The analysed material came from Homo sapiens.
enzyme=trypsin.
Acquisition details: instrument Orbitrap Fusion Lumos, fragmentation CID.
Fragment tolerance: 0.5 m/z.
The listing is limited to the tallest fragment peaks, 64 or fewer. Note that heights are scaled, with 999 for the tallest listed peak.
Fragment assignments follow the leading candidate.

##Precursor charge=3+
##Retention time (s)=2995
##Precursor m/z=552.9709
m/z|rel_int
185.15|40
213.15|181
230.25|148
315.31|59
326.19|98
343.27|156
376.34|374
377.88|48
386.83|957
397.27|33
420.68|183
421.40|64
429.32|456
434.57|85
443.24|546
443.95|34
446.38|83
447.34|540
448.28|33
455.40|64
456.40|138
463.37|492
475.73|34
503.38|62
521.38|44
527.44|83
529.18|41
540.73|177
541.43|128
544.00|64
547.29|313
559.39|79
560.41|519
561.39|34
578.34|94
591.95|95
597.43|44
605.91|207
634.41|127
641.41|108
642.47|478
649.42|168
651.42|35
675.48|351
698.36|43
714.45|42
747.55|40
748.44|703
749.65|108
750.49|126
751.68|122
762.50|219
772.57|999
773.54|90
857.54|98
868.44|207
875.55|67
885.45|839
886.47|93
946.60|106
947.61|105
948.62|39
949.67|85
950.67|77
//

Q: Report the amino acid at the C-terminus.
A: Lysine, i.e. K.

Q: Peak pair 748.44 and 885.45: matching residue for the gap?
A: Measured gap 137.01 versus residue mass 137.06: a match to histidine (H).

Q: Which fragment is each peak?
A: 376.34 [y1], 377.88 [y5-H2O++], 386.83 [y5++], 429.32 [y2-H2O], 443.24 [b5++], 446.38 [y6-H2O++], 447.34 [y2], 448.28 [y2 isotope], 455.40 [y6++], 503.38 [b2], 547.29 [parent-H2O+++], 560.41 [y3], 561.39 [y3 isotope], 605.91 [b8++], 634.41 [b3 or y9++], 641.41 [b9++], 675.48 [y4], 748.44 [b4], 772.57 [y5], 773.54 [y5 isotope], 868.44 [b5-NH3], 885.45 [b5], 886.47 [b5 isotope]

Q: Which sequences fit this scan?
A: [+229.1629]-C[+57.0215]LMNHPDLAK[+229.1629]
ID confidence: confident, 99%

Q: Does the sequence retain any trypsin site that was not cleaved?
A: None were missed.

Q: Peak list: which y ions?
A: y1, y2, y3, y4, y5 and y6.

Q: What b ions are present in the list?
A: b2, b4, b5, b8 and b9.

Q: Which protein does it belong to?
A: Sister chromatid cohesion protein PDS5 homolog A (PDS5A, Q29RF7), residues 350 to 359; it is shared, with other genes numbering 1.